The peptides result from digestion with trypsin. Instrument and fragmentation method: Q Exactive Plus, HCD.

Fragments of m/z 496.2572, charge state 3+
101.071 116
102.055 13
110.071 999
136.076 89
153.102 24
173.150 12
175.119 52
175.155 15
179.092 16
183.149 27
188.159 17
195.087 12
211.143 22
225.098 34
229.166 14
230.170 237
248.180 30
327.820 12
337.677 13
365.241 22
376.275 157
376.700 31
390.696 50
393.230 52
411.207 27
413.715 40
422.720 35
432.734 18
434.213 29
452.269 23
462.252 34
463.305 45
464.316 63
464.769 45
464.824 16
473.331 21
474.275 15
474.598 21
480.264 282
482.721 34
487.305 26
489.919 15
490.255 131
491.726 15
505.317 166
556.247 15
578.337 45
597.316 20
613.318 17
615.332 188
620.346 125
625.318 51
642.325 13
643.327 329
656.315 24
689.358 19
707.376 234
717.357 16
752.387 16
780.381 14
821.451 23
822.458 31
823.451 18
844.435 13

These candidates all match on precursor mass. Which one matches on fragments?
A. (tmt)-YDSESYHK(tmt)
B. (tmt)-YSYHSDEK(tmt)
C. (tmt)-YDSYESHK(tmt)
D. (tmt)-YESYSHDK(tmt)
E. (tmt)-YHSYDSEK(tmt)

(tmt)-YSYHSDEK(tmt) (B). How many b and y ions does each candidate match? 4 for A, 14 for B, 4 for C, 3 for D and 8 for E.

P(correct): 99%
Peak identities: imm(E) at 102.055; imm(H) at 110.071; imm(Y) at 136.076; int(HS) at 225.098; whole tag at 230.170; a1 at 365.241; y1 at 376.275; b4^2+ at 390.696; b1 at 393.230; y5-H2O^2+ at 413.715; y5^2+ at 422.720; b5^2+ at 434.213; a2 at 452.269; b2-H2O at 462.252; b2 at 480.264; b6-H2O^2+ at 482.721; y2-H2O at 487.305; p-H2O^3+ at 490.255; b6^2+ at 491.726; y2 at 505.317; b7^2+ at 556.247; a3 at 615.332; y3 at 620.346; b3-H2O at 625.318; b3 at 643.327; y4 at 707.376; a4 at 752.387; b4 at 780.381; y5 at 844.435